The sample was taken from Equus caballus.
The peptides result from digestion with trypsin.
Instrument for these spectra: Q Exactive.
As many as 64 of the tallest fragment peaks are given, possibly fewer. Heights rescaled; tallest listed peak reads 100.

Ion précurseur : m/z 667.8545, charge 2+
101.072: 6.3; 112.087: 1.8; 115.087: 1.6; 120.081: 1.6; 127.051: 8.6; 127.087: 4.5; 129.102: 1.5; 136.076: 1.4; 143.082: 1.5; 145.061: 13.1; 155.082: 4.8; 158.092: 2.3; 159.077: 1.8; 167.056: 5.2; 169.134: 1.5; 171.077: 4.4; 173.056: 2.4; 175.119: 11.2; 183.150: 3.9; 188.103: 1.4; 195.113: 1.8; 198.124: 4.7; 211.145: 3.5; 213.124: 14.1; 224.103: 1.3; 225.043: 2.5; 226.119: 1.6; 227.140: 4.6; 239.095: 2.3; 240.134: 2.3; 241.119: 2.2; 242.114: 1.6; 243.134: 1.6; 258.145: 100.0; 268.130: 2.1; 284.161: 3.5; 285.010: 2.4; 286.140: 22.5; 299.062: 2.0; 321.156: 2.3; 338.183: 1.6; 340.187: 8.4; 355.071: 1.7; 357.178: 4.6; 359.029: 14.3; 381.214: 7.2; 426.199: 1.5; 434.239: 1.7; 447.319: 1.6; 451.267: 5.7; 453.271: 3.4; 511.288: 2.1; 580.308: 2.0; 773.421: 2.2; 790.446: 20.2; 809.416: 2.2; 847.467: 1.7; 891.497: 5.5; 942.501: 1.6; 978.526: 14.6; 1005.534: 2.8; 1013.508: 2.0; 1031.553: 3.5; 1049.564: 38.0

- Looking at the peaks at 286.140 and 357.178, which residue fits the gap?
  The residue matching the gap of 71.038 is alanine (A), residue mass 71.037.

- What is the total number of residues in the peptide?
  11 residues in total.

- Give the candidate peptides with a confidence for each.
  [+57.0215]-DIASTPLELYR
Est. probability: 85%
Other candidates: none

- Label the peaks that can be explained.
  {"112.087": "Imm-R-NH3", "136.076": "Imm-Y", "145.061": "a1", "158.092": "y1-NH3", "159.077": "int AS", "173.056": "b1", "175.119": "y1", "183.150": "int PL-CO", "211.145": "int PL", "243.134": "int LE", "258.145": "a2", "268.130": "b2-H2O", "286.140": "b2", "321.156": "y2-NH3", "338.183": "y2", "340.187": "int PLE", "357.178": "b3", "426.199": "b4-H2O", "434.239": "y3-NH3", "451.267": "y3", "453.271": "int PLEL", "580.308": "y4", "773.421": "y6-NH3", "790.446": "y6", "891.497": "y7", "978.526": "y8", "1031.553": "y9-H2O", "1049.564": "y9"}

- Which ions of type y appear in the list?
  y1, y2, y3, y4, y6, y7, y8 and y9.

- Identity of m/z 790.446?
  m/z 790.446 is identified as y6, representing the last 6 residues (PLELYR), charge 1+.

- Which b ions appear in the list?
  b1, b2 and b3.